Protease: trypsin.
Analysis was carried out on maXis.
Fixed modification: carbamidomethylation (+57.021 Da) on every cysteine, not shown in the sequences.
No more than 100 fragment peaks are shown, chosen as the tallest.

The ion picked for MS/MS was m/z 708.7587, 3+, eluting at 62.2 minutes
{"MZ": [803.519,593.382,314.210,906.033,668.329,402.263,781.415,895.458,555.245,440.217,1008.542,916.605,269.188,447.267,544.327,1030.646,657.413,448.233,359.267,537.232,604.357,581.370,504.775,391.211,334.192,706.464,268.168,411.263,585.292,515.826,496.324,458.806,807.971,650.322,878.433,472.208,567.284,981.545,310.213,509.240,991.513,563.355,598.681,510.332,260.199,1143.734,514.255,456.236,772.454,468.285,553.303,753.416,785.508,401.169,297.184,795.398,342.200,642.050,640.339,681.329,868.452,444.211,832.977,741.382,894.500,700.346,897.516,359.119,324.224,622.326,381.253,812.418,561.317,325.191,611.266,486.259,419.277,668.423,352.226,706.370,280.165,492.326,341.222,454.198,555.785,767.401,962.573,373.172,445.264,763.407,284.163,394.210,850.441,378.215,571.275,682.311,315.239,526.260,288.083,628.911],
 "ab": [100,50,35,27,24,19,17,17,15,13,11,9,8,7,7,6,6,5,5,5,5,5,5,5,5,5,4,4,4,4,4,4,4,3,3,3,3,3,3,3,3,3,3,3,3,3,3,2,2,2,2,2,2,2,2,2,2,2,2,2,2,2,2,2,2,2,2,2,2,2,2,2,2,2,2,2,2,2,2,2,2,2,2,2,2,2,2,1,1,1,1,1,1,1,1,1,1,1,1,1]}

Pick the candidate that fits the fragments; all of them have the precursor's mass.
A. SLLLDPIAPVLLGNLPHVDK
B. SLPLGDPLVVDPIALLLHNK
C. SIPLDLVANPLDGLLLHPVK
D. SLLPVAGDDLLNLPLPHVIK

Answer D: SLLPVAGDDLLNLPLPHVIK. Matched b and y fragment ions: 3 for A, 3 for B, 4 for C and 23 for D.

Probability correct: 99%
Fragment assignments:
  260.199 y2+
  268.168 internal PVA
  288.083 internal GDD
  310.213 internal LPV
  314.210 b3+
  325.191 internal NLP
  334.192 internal PHV
  341.222 internal LLN
  359.119 internal AGDD
  359.267 y3+
  381.253 internal LPVA
  401.169 internal GDDL
  402.263 y7++
  411.263 b4+
  440.217 internal PVAGD
  458.806 y8++
  492.326 b5-H2O+
  496.324 y4+
  510.332 b5+
  515.826 y9++
  544.327 internal PLPHV
  555.245 internal PVAGDD
  563.355 b6-H2O+
  581.370 b6+
  593.382 y5+
  604.357 y17+++
  628.911 y11++
  642.050 y18+++
  657.413 internal PLPHVI
  706.464 y6+
  753.416 b8+
  772.454 y14++
  803.519 y7+
  807.971 y15++
  850.441 b9-H2O+
  868.452 b9+
  897.516 y17-NH3++
  906.033 y17++
  916.605 y8+
  962.573 y18++
  1030.646 y9+
  1143.734 y10+